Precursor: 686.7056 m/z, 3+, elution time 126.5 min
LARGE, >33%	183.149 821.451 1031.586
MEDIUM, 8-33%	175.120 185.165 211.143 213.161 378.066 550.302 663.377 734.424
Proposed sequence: IVNNLDWTAPLSAIDFLR
Match confidence: 90%
Precursor mass error: +0.2 ppm | Matched intensity: 97% | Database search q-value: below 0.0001 | Precursor neutral mass: 2057.095 Da | Order taken from the database: I1-V2, N3-A9, P10-L11, D15-L17
Ion assignments:
y1 175.120
y4 550.302
y5 663.377
y6 734.424
y7 821.451
y9 1031.586
b2 213.161
a2 185.165
PL-CO internal 183.149
PL internal 211.143

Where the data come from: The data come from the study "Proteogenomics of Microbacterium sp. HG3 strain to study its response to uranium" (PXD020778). The sample was taken from Microbacterium sp. The sample: strain: HG3. The protein sample was treated with trypsin for digestion. Data acquired on Q Exactive HF.